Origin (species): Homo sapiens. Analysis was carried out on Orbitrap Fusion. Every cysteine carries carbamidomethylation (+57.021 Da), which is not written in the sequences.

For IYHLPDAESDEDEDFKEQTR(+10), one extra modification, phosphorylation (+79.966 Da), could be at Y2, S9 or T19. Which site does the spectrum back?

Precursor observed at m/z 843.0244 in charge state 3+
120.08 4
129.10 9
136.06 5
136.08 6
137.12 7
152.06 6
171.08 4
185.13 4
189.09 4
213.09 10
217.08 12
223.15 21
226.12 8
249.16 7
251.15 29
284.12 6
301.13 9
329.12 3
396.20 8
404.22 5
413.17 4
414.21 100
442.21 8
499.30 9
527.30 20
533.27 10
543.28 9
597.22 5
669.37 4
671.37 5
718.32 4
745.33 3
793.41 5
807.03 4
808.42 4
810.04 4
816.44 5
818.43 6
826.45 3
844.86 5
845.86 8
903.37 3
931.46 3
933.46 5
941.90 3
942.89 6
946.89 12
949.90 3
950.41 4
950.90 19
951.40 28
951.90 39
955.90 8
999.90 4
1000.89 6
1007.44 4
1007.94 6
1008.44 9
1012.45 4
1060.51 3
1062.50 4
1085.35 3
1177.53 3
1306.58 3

The site is S9, that is, IYHLPDAES(ph)DEDEDFKEQTR(+10). b_3 at 414.21, b_4 at 527.30 and y_16^2+ at 1000.89 will fit S9 but will not fit Y2. A modification at S9 accounts for y_4 at 543.28, y_5 at 671.37 and y_6 at 818.43, whereas one at T19 does not.

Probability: 99%
Annotated peaks: 120.08 -> immonium F; 136.08 -> immonium Y; 185.13 -> y_1; 213.09 -> int(PD); 223.15 -> int(HL-CO); 249.16 -> a_2; 251.15 -> int(HL); 284.12 -> int(PDA); 301.13 -> int(YH); 396.20 -> b_3-H2O; 413.17 -> int(PDAE); 414.21 -> b_3; 499.30 -> a_4; 527.30 -> b_4; 533.27 -> int(FKEQ); 543.28 -> y_4; 671.37 -> y_5; 818.43 -> y_6; 845.86 -> y_14-H3PO4^2+; 903.37 -> y_15-H3PO4^2+; 933.46 -> y_7; 951.90 -> y_16-H3PO4^2+; 1000.89 -> y_16^2+; 1062.50 -> y_8; 1177.53 -> y_9; 1306.58 -> y_10